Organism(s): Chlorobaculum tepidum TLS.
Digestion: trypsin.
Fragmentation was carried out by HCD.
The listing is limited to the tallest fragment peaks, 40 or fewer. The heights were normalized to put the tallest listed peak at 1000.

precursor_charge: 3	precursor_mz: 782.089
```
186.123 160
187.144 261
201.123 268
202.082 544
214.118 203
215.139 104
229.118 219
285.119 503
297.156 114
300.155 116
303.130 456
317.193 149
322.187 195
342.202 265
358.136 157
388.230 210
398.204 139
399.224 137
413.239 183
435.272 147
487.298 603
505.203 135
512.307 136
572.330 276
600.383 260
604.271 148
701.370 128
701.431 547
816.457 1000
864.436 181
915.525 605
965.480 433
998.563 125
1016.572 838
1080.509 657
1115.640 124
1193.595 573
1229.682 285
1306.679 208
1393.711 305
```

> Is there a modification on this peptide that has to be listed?
None.

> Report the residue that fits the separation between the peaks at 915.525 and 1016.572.
The interval measures 101.047 and matches threonine (T), residue mass 101.048.

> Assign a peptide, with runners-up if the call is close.
1. LDIAVNDQFVNVTVDTIVAAAR (confidence 99%)

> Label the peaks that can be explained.
y8 = 816.457; y10 = 1016.572; y9 = 915.525; y5 = 487.298; y7 = 701.431; y12 = 1229.682; a2 = 201.123; b3 = 342.202; int. TI-CO = 187.144; y6 = 600.383; b2 = 229.118; y4 = 388.230; int. VN = 214.118; b4 = 413.239; int. VN-CO = 186.123; int. NDQ = 358.136; y3 = 317.193; int. DIAV = 399.224; b5 = 512.307; int. NDQF = 505.203; y10-H2O = 998.563; y11 = 1115.640; int. DIA = 300.155; int. TI = 215.139
Further peaks fit a co-eluting peptide: SNTIFSDGESLLDTYEHLFR, charge 3, m/z 782.04; its peaks: b2 = 202.082; b3 = 303.130; y2 = 322.187; y3 = 435.272; y4 = 572.330; y5 = 701.370; y6 = 864.436; y7 = 965.480; y8 = 1080.509; y9 = 1193.595; y10 = 1306.679; y11 = 1393.711